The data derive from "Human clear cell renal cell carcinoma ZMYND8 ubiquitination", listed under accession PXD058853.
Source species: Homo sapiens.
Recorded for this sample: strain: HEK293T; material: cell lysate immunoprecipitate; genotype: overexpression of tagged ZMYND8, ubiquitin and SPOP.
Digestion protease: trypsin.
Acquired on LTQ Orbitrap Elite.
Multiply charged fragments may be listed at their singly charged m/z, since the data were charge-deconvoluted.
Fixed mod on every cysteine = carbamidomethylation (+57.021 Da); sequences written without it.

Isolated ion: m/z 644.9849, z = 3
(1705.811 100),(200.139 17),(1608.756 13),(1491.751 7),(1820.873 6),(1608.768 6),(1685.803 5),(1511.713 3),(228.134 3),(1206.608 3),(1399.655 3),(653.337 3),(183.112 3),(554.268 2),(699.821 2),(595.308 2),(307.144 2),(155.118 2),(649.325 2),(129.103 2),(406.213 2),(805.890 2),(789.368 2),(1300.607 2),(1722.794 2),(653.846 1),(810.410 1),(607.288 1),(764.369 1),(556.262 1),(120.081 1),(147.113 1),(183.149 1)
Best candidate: NLPPLTADFAEDKDVCK (0.99)
Modifications: only the fixed ones | Elemental formula: C84H133N21O29S | Precursor mass error: +1.5 ppm | Share of listed intensity explained: 75% | Cleavages seen: 10 of 16 | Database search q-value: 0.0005 | Source protein: Albumin (ALB, P02769) | Protein positions: 324-340 | Protein's organism: Bos taurus | Specificity: one end was not made by the enzyme
Peak labels: 147.113: y(1), 307.144: y(2), 406.213: y(3), 649.325: y(5), 764.369: y(6), 556.262: y(9)++, 699.821: y(12)++, 1511.713: y(13), 1608.756: y(14), 1705.811: y(15), 228.134: b(2), 129.103: y(1)-H2O, 200.139: a(2), 595.308: PPLTAD internal, 120.081: F immonium